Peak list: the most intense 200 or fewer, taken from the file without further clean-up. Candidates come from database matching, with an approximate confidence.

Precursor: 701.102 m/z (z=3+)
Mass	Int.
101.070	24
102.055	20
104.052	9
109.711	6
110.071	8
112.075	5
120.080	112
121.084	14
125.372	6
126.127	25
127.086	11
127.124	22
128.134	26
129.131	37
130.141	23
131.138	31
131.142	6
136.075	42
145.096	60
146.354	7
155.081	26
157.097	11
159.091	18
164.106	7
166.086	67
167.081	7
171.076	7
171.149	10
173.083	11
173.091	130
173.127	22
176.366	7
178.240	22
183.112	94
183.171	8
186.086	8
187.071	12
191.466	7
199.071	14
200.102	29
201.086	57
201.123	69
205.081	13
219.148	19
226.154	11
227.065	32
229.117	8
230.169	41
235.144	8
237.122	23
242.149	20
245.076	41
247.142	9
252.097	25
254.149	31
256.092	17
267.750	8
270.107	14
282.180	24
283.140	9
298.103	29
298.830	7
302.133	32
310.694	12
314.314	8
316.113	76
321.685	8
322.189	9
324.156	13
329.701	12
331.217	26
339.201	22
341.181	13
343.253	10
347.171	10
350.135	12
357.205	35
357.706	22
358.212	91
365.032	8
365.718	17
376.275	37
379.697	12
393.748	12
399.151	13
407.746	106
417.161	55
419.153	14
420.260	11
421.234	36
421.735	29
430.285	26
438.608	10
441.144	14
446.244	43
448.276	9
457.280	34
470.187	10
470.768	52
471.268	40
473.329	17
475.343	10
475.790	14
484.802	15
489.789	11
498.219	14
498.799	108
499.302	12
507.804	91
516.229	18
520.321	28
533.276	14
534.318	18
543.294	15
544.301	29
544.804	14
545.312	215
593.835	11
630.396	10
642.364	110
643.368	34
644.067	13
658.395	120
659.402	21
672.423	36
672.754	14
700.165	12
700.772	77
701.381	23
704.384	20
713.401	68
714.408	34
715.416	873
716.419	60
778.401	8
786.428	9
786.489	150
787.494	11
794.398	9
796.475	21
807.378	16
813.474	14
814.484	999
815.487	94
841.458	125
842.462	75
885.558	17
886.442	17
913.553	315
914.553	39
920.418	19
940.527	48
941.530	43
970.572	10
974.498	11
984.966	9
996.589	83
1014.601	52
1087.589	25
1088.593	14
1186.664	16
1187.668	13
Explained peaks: -
Possible sequences: unassigned
Neutral mass: 2100.284 Da

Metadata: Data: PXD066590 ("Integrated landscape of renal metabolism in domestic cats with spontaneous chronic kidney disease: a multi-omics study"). The biological source of the sample is Felis catus. Sample details: material: kidney cortex. Peptides were generated by digestion with trypsin. Recorded on Orbitrap Fusion Lumos.